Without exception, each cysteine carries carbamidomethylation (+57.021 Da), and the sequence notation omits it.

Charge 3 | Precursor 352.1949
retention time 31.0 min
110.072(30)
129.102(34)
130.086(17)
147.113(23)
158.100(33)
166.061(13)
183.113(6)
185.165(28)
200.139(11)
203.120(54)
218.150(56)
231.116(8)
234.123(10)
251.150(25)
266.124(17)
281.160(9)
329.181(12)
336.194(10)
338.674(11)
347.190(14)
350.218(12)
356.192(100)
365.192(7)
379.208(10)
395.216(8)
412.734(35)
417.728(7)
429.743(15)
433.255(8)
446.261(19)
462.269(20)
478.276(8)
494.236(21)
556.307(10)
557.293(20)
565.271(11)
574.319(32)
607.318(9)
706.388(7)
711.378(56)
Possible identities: {"MVIHQVEAK": "99%"}
Precursor mass error: -1.2 ppm | Bond coverage: 8 of 8 | Order taken from the database: none
What each peak is:
110.07  immonium H
129.10  y1-H2O
130.09  y1-NH3
147.11  y1
200.14  y2-H2O
203.12  a2
218.15  y2
231.12  b2
251.15  internal IH
266.12  internal HQ
329.18  y3-H2O
347.19  y3
350.22  internal VIH
356.19  y6²⁺
365.19  internal HQV
379.21  internal IHQ
412.73  y7²⁺
446.26  y4
462.27  y8²⁺
478.28  internal VIHQ
494.24  internal HQVE
556.31  y5-H2O
557.29  y5-NH3
574.32  y5
711.38  y6

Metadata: Taxonomy: Homo sapiens. Fragmentation = HCD.